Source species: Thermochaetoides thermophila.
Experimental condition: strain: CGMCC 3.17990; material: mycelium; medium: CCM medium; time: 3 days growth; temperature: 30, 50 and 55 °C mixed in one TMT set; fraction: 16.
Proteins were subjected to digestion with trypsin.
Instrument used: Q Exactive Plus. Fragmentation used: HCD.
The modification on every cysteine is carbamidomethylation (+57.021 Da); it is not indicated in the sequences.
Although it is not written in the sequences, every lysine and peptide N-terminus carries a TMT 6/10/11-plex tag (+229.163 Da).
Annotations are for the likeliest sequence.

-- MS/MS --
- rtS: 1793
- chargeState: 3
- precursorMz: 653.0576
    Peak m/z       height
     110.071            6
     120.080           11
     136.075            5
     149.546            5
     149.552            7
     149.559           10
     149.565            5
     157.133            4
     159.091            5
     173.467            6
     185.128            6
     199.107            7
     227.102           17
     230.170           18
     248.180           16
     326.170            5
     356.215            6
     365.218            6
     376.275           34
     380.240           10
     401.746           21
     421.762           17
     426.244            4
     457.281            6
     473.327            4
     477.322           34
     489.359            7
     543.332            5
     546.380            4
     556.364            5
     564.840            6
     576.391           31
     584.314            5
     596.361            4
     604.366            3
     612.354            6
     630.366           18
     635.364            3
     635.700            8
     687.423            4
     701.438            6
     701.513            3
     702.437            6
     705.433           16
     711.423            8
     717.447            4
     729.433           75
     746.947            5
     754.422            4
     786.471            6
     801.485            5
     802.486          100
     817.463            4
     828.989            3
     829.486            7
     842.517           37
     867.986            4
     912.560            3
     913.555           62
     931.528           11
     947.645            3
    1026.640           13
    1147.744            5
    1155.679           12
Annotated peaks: 376.275 -> y1 | 477.322 -> y2 | 576.391 -> y3 | 705.433 -> y4 | 802.486 -> y5 | 401.746 -> y5++ | 931.528 -> y6 | 828.989 -> y13++ | 543.332 -> b3 | 630.366 -> b4 | 729.433 -> b5 | 842.517 -> b6 | 913.555 -> b7 | 1026.640 -> b8 | 1155.679 -> b9 | 687.423 -> y4-H2O | 612.354 -> b4-H2O | 711.423 -> b5-H2O | 701.438 -> a5 | 157.133 -> int(IA-CO) | 185.128 -> int(IA) | 199.107 -> int(EP-CO) | 227.102 -> int(EP) | 326.170 -> int(PEV) | 230.170 -> intact tag
Sequences that fit:
- ALESVIAIEPEVTK, probability 99%
Calculated mass: 1956.1549 Da; Mass error: -2.0 ppm; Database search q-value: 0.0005; Neutral mass: 1956.151 Da; Order not fixed by the main ion series: L2-E3